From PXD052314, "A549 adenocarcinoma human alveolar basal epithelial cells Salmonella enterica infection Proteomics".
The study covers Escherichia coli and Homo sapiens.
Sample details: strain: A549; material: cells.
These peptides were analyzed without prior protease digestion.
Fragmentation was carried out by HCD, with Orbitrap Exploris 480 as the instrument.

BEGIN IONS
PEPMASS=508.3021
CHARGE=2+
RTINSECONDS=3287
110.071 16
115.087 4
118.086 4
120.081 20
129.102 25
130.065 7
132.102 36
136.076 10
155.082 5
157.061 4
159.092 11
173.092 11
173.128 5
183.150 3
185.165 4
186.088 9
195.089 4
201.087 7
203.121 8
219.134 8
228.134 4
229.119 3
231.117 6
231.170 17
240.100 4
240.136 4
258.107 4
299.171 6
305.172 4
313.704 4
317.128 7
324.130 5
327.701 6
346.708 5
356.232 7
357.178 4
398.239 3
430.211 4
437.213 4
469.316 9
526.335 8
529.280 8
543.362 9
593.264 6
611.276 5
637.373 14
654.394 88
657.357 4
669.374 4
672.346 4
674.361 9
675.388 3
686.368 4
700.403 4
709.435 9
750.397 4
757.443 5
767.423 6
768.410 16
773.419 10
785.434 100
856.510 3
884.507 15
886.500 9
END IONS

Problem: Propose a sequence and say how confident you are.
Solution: KQVLGQMVI [confident, 99%]

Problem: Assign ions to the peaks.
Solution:
785.434,b7
654.394,b6
132.102,y1
231.170,y2
768.410,b7-NH3
884.507,b8
637.373,b6-NH3
186.088,int. GQ
469.316,b4
203.121,int. MV-CO
526.335,b5
317.128,int. GQM
356.232,b3
327.701,b6++
767.423,b7-H2O
231.117,int. MV
299.171,int. LGQ
757.443,a7
240.136,b2-NH3
430.211,int. LGQM
228.134,int. QV
856.510,a8
398.239,int. QVLG

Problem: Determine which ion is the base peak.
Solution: The peak at m/z 785.434 is assigned to b7, which represents the first 7 residues (KQVLGQM), charge 1+.

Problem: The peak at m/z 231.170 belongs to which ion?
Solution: That peak, m/z 231.170, is y2: the last 2 residues (VI), charge 1+.

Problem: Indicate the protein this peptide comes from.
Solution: Proteasome subunit beta type-4 (PSMB4, P28070, Homo sapiens), residues 109 to 117.

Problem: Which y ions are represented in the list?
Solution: y1 and y2.